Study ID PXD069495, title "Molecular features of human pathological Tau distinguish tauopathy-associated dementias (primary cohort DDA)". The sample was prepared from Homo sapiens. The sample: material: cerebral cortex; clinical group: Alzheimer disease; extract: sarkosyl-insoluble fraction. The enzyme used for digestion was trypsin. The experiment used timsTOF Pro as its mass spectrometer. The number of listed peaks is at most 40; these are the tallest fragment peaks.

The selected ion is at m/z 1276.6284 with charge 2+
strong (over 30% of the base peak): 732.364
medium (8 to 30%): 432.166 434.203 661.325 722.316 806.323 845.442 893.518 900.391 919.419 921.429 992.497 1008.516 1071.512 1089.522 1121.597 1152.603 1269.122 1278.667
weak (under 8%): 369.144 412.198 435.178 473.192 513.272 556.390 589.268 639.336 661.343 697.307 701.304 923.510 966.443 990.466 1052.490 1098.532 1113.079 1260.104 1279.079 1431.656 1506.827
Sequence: DGSTATC[+71.0371]VLAVDNILYIANLGDSR
Reliability: firm, 99%
Could also be: none in contention
Precursor error: -6.5 ppm | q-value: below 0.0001 | Protein: Integrin-linked kinase-associated serine/threonine phosphatase 2C (ILKAP, Q9H0C8) | Protein positions: 215-238 | Precursor neutral mass: 2551.242 Da | Order not fixed by the main ion series: D1-A5, T6-C7, D12-I14, N19-L20, G21-R24
Matched peaks: 434.203 [y4], 661.325 [y6], 732.364 [y7], 845.442 [y8], 1008.516 [y9], 1121.597 [y10], 923.510 [y17^2+], 432.166 [b5], 806.323 [b8], 919.419 [b9], 990.466 [b10], 1089.522 [b11], 1431.656 [b14], 1071.512 [b11-18]